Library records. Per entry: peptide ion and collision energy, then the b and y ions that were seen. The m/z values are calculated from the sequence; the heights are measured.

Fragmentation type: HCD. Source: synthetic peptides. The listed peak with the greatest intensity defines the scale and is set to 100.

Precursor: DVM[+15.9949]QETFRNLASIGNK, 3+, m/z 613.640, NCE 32
147.11 31 y1
215.10 37 b2
261.16 12 y2
318.18 33 y3
362.14 19 b3
431.26 12 y4
486.78 6 y9 2+
490.20 2 b4
512.23 2 b8 2+
518.29 27 y5
560.32 10 y10 2+
569.25 4 b9 2+
589.33 23 y6
610.84 39 y11 2+
619.24 2 b5
625.80 2 b10 2+
675.36 45 y12 2+
702.41 4 y7
739.39 75 y13 2+
789.88 2 b14 2+
812.91 100 y14 2+
816.46 6 y8
862.44 2 y15 2+
1119.63 1 y10
1137.50 5 b9
1250.58 1 b10
1349.72 1 y12

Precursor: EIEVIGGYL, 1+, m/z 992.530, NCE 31
243.13 29 b2
295.17 10 y2
352.19 6 y3
372.18 100 b3
409.21 8 y4
471.24 56 b4
522.29 11 y5
698.37 5 b7

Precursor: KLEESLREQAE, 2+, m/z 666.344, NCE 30
148.06 24 y1
219.10 26 y2
242.19 56 b2
347.16 6 y3
371.23 32 b3
493.27 9 b8 2+
500.27 15 b4
557.30 74 b9 2+
587.30 6 b5
592.82 88 b10 2+
632.30 24 y5
700.39 6 b6
745.38 18 y6
832.42 50 y7
856.49 6 b7
961.46 53 y8
985.53 9 b8
1090.50 100 y9
1203.59 15 y10

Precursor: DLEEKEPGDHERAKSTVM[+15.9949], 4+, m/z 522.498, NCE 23
166.05 8 y1
229.12 16 b2
358.16 3 b3
358.85 1 y9 3+
372.67 4 b6 2+
448.55 29 y12 3+
534.26 4 y14 3+
537.77 2 y9 2+
577.28 16 y15 3+
595.29 2 y10 2+
608.29 2 b16 3+
615.30 2 b5
620.29 100 y16 3+
623.80 5 y11 2+
641.31 18 b17 3+
657.99 2 y17 3+
672.32 13 y12 2+
744.34 9 b6

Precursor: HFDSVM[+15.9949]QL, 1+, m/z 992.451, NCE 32
260.16 7 y2
285.13 100 b2
400.16 71 b3
407.20 26 y3
487.19 36 b4
586.26 50 b5
733.30 36 b6
861.36 17 b7